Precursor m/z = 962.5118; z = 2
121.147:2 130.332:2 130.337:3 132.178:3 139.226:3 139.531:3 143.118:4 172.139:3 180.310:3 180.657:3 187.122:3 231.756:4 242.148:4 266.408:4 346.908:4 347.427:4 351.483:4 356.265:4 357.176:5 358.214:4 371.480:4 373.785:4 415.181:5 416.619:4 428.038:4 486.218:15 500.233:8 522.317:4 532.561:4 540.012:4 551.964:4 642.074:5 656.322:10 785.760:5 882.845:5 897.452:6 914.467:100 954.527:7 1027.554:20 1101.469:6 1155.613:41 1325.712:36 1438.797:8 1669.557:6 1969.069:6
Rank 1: AVEDALGIQIPENANTIR (0.90)
Formula: C82H138N24O29
Mass error: +1.5 ppm
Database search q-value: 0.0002
Taxon: Candidatus Thiodictyon
Precursor neutral mass: 1923.009 Da
Annotation:
mz,ion
914.47,y8
1155.61,y10
1325.71,y12
1027.55,y9
486.22,b5
656.32,b7
1438.80,y13
357.18,int. DALG
415.18,b4
242.15,int. IQ
143.12,a2

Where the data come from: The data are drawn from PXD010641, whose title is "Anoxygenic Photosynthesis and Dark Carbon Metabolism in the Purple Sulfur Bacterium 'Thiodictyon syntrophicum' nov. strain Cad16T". The origin of the sample is Candidatus Thiodictyon syntrophicum str. Cad16. Recorded for this sample: strain: Cad16T; genome: GCA_002813775.1; material: cells from in situ dialysis bag culture; medium: autotrophic Pfennig's medium II; setting: Lake Cadagno chemocline, in situ. Digest: trypsin. These are HCD spectra acquired on Q Exactive.